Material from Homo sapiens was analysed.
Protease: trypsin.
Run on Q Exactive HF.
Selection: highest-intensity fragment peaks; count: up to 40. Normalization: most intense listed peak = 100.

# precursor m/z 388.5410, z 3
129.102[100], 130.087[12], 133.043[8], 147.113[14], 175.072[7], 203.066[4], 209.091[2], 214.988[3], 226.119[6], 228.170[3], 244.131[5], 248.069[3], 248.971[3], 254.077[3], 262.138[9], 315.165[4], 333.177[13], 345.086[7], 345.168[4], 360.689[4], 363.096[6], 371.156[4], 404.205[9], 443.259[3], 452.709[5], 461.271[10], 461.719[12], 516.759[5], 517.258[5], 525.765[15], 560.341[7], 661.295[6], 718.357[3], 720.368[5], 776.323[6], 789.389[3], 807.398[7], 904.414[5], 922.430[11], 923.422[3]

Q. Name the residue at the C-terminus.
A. Lysine, K.

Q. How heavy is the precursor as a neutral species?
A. Result 1162.601 Da; calc: (m/z − 1.00728) × 3.

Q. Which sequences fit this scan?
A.
  IKDSC[+57.0215]VKADK [confident]

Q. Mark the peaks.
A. y1-H2O = 129.102, y1-NH3 = 130.087, imm(C(cam)) = 133.043, y1 = 147.113, internal DS-CO = 175.072, internal DS = 203.066, internal VK = 228.170, y2-H2O = 244.131, internal SC[+57.0215] = 248.069, y2 = 262.138, y3-H2O = 315.165, y3 = 333.177, internal DSC[+57.0215]-H2O = 345.086, y6++ = 360.689, internal DSC[+57.0215] = 363.096, y7++ = 404.205, y4-H2O = 443.259, y8-H2O++ = 452.709, y4 = 461.271, y8++ = 461.719, y9-H2O++ = 516.759, y9-NH3++ = 517.258, y9++ = 525.765, y5 = 560.341, y6 = 720.368, y7-H2O = 789.389, y7 = 807.398, y8-H2O = 904.414, y8 = 922.430

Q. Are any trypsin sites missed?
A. Missed sites: 2, after K2 and K7.

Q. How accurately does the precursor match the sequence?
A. The calculated m/z is 388.5411, so the error is -0.4 ppm.

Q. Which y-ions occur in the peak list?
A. y1, y2, y3, y4, y5, y6, y7, y8 and y9.

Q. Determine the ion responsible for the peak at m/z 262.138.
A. The signal at m/z 262.138 corresponds to y2, namely the last 2 residues (DK), charge 1+.